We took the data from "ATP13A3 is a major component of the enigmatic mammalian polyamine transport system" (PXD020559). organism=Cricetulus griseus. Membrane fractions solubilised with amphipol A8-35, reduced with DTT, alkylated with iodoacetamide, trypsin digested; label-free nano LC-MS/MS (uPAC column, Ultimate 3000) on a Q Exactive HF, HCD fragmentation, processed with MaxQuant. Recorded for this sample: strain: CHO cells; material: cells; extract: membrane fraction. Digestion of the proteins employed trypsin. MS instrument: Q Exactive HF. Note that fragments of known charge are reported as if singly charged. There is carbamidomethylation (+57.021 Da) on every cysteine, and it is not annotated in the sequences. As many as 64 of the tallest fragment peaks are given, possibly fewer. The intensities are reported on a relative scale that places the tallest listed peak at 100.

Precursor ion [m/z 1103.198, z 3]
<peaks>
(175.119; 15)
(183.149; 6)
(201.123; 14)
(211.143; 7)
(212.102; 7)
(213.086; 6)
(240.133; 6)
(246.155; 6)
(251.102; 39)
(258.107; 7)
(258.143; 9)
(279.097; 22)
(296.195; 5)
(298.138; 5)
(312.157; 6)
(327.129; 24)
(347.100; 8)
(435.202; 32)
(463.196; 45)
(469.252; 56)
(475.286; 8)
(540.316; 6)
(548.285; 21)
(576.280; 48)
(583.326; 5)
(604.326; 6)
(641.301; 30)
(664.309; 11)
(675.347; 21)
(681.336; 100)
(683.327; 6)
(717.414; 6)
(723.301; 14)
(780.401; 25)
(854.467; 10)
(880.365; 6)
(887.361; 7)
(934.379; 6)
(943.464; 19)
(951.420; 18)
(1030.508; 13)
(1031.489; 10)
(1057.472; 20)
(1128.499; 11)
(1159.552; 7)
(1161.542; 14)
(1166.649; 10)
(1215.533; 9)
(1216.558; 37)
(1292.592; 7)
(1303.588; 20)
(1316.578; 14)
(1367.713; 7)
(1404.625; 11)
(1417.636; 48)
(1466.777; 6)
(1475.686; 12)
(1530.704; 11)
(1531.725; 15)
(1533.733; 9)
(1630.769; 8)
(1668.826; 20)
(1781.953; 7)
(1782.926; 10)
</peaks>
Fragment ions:
  175.119 y1+
  469.252 y3+
  681.336 y5+
  780.401 y6+
  943.464 y7+
  1030.508 y8+
  1159.552 y9+
  1216.558 y10+
  1303.588 y11+
  1404.625 y12+
  1475.686 y13+
  880.365 b8+
  951.420 b9+
  1161.542 b11+
  1292.592 b12+
  1533.733 b14+
  664.309 y5-NH3+
  1531.725 y28-NH3++
  934.379 b9-NH3+
  201.123 a2+
  183.149 PL-CO internal
  211.143 PL internal
  212.102 PN internal
  213.086 DP internal
  240.133 SVA-H2O internal
  251.102 SY internal
  258.143 SVA internal
  312.157 VPD internal
  327.129 DPN internal
  583.326 PLMQL internal
Assignment: LDPNDPNNAPLMQLISVATSGESYVPDFFR [99%]
Modified residues: none
Monoisotopic mass: 3306.5867 Da
Matched intensity: 51%
Residues the ladder does not order: L1-N8, P10-L11, Q13-L14, I15-V17, P26-D27